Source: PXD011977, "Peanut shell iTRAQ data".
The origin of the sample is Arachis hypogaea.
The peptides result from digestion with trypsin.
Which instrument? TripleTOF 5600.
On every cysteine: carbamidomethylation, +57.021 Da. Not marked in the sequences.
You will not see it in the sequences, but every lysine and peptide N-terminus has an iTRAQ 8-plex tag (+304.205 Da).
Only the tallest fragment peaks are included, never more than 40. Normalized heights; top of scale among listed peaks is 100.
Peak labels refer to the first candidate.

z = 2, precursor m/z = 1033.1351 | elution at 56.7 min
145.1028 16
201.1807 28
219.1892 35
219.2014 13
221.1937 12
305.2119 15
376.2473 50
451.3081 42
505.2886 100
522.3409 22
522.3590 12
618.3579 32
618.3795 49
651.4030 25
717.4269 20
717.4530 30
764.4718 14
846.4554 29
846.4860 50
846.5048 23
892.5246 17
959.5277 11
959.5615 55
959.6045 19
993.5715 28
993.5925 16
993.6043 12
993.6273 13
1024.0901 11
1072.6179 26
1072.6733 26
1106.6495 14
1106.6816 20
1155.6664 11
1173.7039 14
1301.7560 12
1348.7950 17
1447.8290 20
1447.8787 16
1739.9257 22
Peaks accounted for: 522.3590 -> y2 | 651.4030 -> y3 | 764.4718 -> y4 | 892.5246 -> y5 | 993.5925 -> y6 | 1106.6816 -> y7 | 1348.7950 -> y9 | 1447.8787 -> y10 | 376.2473 -> b1 | 505.2886 -> b2 | 618.3795 -> b3 | 717.4530 -> b4 | 846.4860 -> b5 | 959.5615 -> b6 | 1072.6733 -> b7 | 1173.7039 -> b8 | 1301.7560 -> b9 | 305.2119 -> cleaved tag
Peptide candidates:
1. AEIVELITQLEAK | 99%
Modifications: only the fixed ones
Molecular formula: C79[13C]14H161N21[15N]2O28
Matched intensity: 54%
Bond coverage: 11 of 12
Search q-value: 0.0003
Source protein: Plastid lipid-associated protein/fibrillin conserved domain-containing protein (Ahy_A04g021162, A0A445DJV5)
Residues: 110-122
Observed mass: 2064.256 Da